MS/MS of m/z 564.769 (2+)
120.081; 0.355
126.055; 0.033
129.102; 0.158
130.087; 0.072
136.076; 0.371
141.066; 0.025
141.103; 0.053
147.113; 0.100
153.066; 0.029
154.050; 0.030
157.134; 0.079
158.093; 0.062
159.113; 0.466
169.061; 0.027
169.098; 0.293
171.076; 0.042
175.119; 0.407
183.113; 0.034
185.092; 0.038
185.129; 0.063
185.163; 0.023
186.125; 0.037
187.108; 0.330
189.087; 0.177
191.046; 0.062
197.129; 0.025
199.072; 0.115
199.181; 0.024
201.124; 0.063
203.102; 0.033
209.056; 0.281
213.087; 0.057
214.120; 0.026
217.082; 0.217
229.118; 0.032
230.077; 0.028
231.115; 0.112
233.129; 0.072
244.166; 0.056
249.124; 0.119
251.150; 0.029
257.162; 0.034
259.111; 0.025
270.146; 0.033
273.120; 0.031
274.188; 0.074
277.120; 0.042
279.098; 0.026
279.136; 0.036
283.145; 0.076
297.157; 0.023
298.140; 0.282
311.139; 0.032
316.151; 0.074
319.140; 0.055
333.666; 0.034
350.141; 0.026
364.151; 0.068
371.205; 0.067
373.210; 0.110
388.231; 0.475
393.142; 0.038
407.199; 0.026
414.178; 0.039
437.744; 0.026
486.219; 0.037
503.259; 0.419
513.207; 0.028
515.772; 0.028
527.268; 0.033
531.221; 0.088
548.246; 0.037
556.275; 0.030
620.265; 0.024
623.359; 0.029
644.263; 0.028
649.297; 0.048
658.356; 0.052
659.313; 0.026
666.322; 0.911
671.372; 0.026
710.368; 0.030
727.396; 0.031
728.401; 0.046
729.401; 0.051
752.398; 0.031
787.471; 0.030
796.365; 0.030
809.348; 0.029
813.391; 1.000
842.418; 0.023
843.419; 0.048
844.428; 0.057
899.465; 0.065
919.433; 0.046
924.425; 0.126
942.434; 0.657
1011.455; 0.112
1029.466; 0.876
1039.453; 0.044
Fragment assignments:
- 175.12: y1 +R
- 274.19: y2 +V
- 388.23: y3 +N
- 503.26: y4 +D
- 666.32: y5 +Y
- 333.67: y5 2+
- 813.39: y6 +F
- 407.20: y6 2+
- 942.43: y7 +E
- 1029.47: y8 +S
- 187.11: b2 +VS
- 316.15: b3 +E
- 158.09: y1-NH3
- 257.16: y2-NH3
- 371.21: y3-NH3
- 649.30: y5-NH3
- 796.37: y6-NH3
- 924.43: y7-H2O
- 1011.46: y8-H2O
- 169.10: b2-H2O
- 298.14: b3-H2O
- 159.11: a2
- 186.13: int NV-CO
- 189.09: int SE-CO
- 199.07: int SE-H2O
- 214.12: int NV
- 217.08: int SE
- 230.08: int DN
- 249.12: int EF-CO
- 259.11: int EF-H2O
- 277.12: int EF
- 279.10: int YD
- 283.15: int FY-CO
- 311.14: int FY
- 364.15: int SEF
- 393.14: int YDN
- 120.08: imm F
- 136.08: imm Y
Proposed sequence: VSEFYDNVR
Posterior probability: 0.99
Could also be: none in contention
Cleavages seen: 8 of 8
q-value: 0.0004
Taxon: Bombyx mori
Measured neutral mass: 1127.523 Da
Order not fixed by the main ion series: none

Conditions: The specimen is from Bombyx mori. Recorded for this sample: material: whole animal; time: pupa, day 3 post-pupation; stage: pupa. The protein sample was treated with trypsin for digestion. Instrument = Orbitrap Exploris 480; fragmentation = HCD.